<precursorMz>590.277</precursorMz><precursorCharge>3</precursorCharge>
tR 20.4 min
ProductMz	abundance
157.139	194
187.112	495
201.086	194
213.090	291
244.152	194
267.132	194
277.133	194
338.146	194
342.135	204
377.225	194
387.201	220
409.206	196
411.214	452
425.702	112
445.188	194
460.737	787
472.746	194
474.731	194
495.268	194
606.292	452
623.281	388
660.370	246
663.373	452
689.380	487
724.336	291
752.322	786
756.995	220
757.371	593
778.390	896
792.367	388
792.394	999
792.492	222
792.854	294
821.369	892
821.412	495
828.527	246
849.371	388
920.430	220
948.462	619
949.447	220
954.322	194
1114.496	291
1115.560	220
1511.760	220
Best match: [+42.0106]-ADHKEEPVPESVM[+15.9949]DK
Conf.: 90%
Close rivals: nothing close
Modified residues: acetylation on the N-terminus and oxidation on M13
Molecular formula: C74H117N19O29S
Theoretical neutral mass: 1767.7985 Da
Intensity explained: 36%
Cleavages seen: 5 of 14
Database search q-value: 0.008
Labelled peaks:
201.086 a2
338.146 a3
460.737 y8++
474.731 b8++
623.281 b5
724.336 y6
752.322 b6
757.371 y7-CH4SO
821.369 y7
849.371 b7
920.430 y8
948.462 b8

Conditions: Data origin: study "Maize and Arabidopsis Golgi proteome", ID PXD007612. The study covers Arabidopsis thaliana and Zea mays. Peptides were produced with trypsin as the protease. Acquisition was done on TripleTOF 5600.